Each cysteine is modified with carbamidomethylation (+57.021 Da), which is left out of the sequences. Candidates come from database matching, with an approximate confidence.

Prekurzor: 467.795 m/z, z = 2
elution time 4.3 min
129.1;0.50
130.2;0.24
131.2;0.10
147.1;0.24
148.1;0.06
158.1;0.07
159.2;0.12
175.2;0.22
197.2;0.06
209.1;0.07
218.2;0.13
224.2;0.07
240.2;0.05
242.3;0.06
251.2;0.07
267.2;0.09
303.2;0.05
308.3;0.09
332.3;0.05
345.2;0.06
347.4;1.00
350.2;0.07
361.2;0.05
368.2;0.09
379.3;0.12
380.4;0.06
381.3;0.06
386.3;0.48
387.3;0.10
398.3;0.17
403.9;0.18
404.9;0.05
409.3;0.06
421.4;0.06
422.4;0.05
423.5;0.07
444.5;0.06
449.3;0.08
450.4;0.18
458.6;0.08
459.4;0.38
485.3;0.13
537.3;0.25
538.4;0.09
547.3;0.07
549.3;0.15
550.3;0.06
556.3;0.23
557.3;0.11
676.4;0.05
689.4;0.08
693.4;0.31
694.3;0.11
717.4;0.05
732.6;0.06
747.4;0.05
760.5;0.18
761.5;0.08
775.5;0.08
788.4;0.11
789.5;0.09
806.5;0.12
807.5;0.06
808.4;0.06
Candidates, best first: {"KLHAVPAAK": "99%"}
Modified residues: none
Bonds covered: 7 of 8
Residues the ladder does not order: P6-A7
Peak labels:
129.1;0.50 (y1-H2O)
130.2;0.24 (none)
131.2;0.10 (none)
147.1;0.24 (y1)
148.1;0.06 (none)
158.1;0.07 (none)
159.2;0.12 (none)
175.2;0.22 (none)
197.2;0.06 (none)
209.1;0.07 (none)
218.2;0.13 (y2)
224.2;0.07 (b2-H2O)
240.2;0.05 (none)
242.3;0.06 (b2)
251.2;0.07 (none)
267.2;0.09 (none)
303.2;0.05 (none)
308.3;0.09 (none)
332.3;0.05 (none)
345.2;0.06 (none)
347.4;1.00 (y7²⁺)
350.2;0.07 (none)
361.2;0.05 (b3-H2O)
368.2;0.09 (y4-H2O)
379.3;0.12 (b3)
380.4;0.06 (none)
381.3;0.06 (none)
386.3;0.48 (y4)
387.3;0.10 (y4 iso1)
398.3;0.17 (none)
403.9;0.18 (y8²⁺)
404.9;0.05 (none)
409.3;0.06 (none)
421.4;0.06 (none)
422.4;0.05 (none)
423.5;0.07 (none)
444.5;0.06 (none)
449.3;0.08 (none)
450.4;0.18 (none)
458.6;0.08 (none)
459.4;0.38 (none)
485.3;0.13 (y5)
537.3;0.25 (none)
538.4;0.09 (none)
547.3;0.07 (none)
549.3;0.15 (b5)
550.3;0.06 (b5 iso1)
556.3;0.23 (y6)
557.3;0.11 (y6 iso1)
676.4;0.05 (y7-NH3)
689.4;0.08 (a7)
693.4;0.31 (y7)
694.3;0.11 (y7 iso1)
717.4;0.05 (b7)
732.6;0.06 (none)
747.4;0.05 (none)
760.5;0.18 (a8)
761.5;0.08 (none)
775.5;0.08 (none)
788.4;0.11 (b8)
789.5;0.09 (none)
806.5;0.12 (y8)
807.5;0.06 (y8 iso1)
808.4;0.06 (none)

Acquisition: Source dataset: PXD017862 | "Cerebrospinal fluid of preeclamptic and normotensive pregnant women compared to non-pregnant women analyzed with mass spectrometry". Sample organism: Homo sapiens. CSF (1 mL) taken before anesthetic administration, centrifuged within one hour, stored at -80 °C; label-free LC-MS/MS on an Orbitrap Fusion Lumos. Sample details: material: cerebrospinal fluid. Protease for the digest: trypsin. Acquisition instrument: Orbitrap Fusion Lumos. Expect fragment mass errors of up to 0.5 m/z.